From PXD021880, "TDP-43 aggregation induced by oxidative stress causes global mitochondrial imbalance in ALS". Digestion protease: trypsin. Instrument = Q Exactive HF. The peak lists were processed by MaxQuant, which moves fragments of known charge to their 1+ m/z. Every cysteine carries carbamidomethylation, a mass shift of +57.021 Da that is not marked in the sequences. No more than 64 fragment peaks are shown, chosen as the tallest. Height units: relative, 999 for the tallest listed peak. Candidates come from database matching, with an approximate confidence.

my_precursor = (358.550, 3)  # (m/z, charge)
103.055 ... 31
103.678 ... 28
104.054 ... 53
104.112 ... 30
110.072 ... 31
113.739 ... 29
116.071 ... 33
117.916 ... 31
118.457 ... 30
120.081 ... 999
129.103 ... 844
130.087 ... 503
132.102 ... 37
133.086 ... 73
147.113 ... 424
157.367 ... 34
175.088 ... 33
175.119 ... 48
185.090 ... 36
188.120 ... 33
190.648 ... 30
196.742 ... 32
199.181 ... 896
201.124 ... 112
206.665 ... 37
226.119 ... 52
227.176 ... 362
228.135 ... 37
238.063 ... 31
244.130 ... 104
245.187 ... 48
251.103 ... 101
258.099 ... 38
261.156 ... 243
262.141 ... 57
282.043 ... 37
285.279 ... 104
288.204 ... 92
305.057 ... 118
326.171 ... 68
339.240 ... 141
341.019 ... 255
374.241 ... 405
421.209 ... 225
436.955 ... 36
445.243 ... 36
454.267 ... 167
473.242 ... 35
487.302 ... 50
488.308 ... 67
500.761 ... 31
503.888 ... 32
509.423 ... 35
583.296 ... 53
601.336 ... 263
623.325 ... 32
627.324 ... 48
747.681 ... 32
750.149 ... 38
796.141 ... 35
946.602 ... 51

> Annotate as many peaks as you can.
147.113 -> y1 +K, 261.156 -> y2 +N, 374.241 -> y3 +L, 339.240 -> b3 +KPI, 454.267 -> b4 +D, 601.336 -> b5 +F, 129.103 -> y1-H2O, 130.087 -> y1-NH3, 244.130 -> y2-NH3, 228.135 -> internal LN, 326.171 -> internal PID, 473.242 -> internal PIDF, 120.081 -> Imm-F

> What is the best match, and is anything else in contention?
#1 KPIDFVLNK | 99%

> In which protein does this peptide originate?
Zinc finger protein 800 (Znf800, Q0VEE6), residues 561 to 569.